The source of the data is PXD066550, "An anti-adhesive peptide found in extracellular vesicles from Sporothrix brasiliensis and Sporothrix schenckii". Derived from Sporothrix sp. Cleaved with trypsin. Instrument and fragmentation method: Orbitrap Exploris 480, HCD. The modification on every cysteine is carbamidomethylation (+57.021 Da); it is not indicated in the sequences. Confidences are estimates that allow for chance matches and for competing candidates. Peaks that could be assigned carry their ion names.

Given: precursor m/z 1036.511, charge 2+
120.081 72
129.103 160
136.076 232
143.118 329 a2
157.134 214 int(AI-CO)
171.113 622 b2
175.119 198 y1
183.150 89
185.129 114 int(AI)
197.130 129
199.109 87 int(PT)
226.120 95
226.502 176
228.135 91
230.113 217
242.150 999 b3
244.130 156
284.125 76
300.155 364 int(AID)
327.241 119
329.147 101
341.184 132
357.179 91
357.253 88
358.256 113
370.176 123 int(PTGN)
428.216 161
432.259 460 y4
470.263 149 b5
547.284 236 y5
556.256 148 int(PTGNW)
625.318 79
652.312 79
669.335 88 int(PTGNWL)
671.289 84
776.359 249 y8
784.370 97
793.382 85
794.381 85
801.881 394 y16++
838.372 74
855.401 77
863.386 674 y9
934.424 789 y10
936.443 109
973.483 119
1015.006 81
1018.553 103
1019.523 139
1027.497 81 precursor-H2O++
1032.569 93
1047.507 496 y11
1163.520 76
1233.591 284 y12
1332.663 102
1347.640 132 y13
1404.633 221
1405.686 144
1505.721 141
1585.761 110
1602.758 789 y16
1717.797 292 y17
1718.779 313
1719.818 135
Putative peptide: AVAIDPTGNWLASGGDDGTVR
P(correct): 99%
Formula: C88H138N26O32 | Calculated monoisotopic mass: 2070.9970 Da | Intensity explained: 63% | Bonds covered: 13 of 20 | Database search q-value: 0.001 | Protein: Ribosome biogenesis protein ERB1 (ERB1, A0ABP0D621) | Position in protein: 437-457 | Order not shown by the fragments: A1-V2, P6-G8, G14-D16, G18-V20